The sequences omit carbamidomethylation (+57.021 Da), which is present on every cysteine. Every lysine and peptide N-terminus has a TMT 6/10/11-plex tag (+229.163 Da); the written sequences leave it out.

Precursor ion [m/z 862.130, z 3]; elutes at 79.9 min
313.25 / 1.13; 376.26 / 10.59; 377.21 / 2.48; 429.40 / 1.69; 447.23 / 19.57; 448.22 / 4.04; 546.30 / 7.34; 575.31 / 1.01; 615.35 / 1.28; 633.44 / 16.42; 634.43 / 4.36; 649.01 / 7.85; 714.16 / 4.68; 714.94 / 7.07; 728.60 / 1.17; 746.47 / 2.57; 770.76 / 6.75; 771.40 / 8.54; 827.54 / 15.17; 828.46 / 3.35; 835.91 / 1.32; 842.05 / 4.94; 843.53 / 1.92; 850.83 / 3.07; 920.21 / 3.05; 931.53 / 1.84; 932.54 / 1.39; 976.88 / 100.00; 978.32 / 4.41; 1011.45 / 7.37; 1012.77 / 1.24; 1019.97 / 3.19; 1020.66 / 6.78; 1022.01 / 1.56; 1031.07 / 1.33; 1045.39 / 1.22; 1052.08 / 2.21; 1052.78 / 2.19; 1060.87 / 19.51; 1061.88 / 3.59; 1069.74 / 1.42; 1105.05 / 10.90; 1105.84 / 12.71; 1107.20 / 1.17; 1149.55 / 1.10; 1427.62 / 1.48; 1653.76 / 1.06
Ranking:
* ETNSMVEEFMLLANISVAK: firm
PTMs: only the fixed ones
Formula: C108[13C]8H192N24[15N]2O35S2
Calculated monoisotopic mass: 2583.3694 Da
Share of listed intensity explained: 68%
Bonds covered: 10 of 18
Measured neutral mass: 2583.368 Da
Order not fixed by the main ion series: E1-E8, A13-N14
Explained peaks: 376.26 is y1; 377.21 is y1+i; 447.23 is y2; 448.22 is y2+i; 633.44 is y4; 634.43 is y4+i; 649.01 is b9(2+); 714.16 is b10(2+); 746.47 is y5; 770.76 is b11(2+); 827.54 is b12(2+); 920.21 is b14(2+); 976.88 is b15(2+); 1019.97 is b16(2+); 1060.87 is b17-18(2+); 1149.55 is b8; 1427.62 is b10; 1653.76 is b12

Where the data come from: Sample organism: Homo sapiens. Experimental condition: material: cell line lysate. Proteins were cut into peptides with trypsin. The peptide ions were fragmented by CID; the mass spectrometer was Orbitrap Fusion. MS2 resolution: low (0.5 m/z tolerance).